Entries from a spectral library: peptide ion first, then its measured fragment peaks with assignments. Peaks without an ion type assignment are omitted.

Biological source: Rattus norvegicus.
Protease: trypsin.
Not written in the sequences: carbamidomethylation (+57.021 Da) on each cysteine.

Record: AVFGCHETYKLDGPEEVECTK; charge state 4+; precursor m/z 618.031
(102.055, 0.08) = imm E;
(110.071, 0.34) = imm H;
(120.081, 0.36) = imm F;
(127.087, 0.06) = internal-GP-CO;
(129.102, 0.49) = y1-H2O;
(130.086, 0.09) = y1-NH3;
(133.043, 0.15) = imm C(cam);
(136.076, 0.07) = imm Y;
(143.118, 1.00) = a2;
(147.113, 0.11) = y1;
(155.081, 0.06) = internal-GP;
(171.113, 0.23) = b2;
(199.107, 0.05) = internal-PE-CO;
(227.102, 0.06) = internal-PE;
(229.118, 0.04) = internal-LD;
(230.150, 0.04) = y2-H2O;
(248.160, 0.09) = y2;
(267.108, 0.05) = internal-HE;
(356.144, 0.05) = internal-PEE;
(365.127, 0.04) = internal-FGC;
(408.191, 0.15) = y3;
(496.223, 0.04) = y8++;
(519.223, 0.06) = y4-H2O;
(537.233, 0.14) = y4;
(636.301, 0.13) = y5;
(765.345, 0.09) = y6;
(876.375, 0.04) = y7-H2O;
(894.384, 0.04) = y7;
(991.436, 0.04) = y8;
(1048.460, 0.09) = y9;
(1163.490, 0.06) = y10
Posterior probability: 99%

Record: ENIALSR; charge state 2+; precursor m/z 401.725
(102.055, 0.29) = a1;
(112.087, 0.24) = imm R-NH3;
(157.109, 0.21) = y1-H2O;
(157.134, 0.13) = internal-IA-CO;
(158.093, 0.16) = y1-NH3;
(175.119, 0.65) = y1;
(183.113, 0.12) = internal-LS-H2O;
(185.128, 0.11) = internal-IA;
(201.124, 0.09) = internal-LS;
(226.082, 0.36) = b2-H2O;
(244.093, 0.25) = b2;
(245.124, 0.27) = y2-NH3;
(262.151, 0.41) = y2;
(271.176, 0.24) = y5-H2O++;
(339.166, 0.12) = b3-H2O;
(375.235, 0.63) = y3;
(446.272, 1.00) = y4;
(559.357, 0.26) = y5
Posterior probability: 99%

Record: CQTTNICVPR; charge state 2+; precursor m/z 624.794
(101.071, 0.17) = imm Q;
(112.087, 0.14) = imm R-NH3;
(133.043, 0.86) = a1;
(175.118, 0.43) = y1;
(198.087, 0.25) = internal-TN-H2O;
(200.139, 0.13) = internal-NI-CO;
(216.097, 0.14) = internal-TN;
(228.134, 0.15) = internal-NI;
(255.144, 0.43) = y2-NH3;
(272.069, 0.31) = b2-NH3;
(272.171, 0.90) = y2;
(289.095, 0.63) = b2;
(371.239, 0.24) = y3;
(390.143, 0.16) = b3;
(531.269, 0.70) = y4;
(644.353, 0.45) = y5;
(758.394, 0.48) = y6;
(859.441, 0.72) = y7;
(960.489, 1.00) = y8;
(1071.519, 0.12) = y9-NH3
Posterior probability: 99%

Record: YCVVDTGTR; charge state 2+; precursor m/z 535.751
(133.043, 0.10) = imm C(cam);
(136.075, 1.00) = imm Y;
(158.092, 0.11) = y1-NH3;
(175.118, 0.44) = y1;
(324.100, 0.18) = b2;
(434.234, 0.45) = y4;
(549.261, 0.15) = y5;
(648.328, 0.28) = y6;
(747.396, 0.30) = y7;
(907.427, 0.09) = y8
Posterior probability: 99%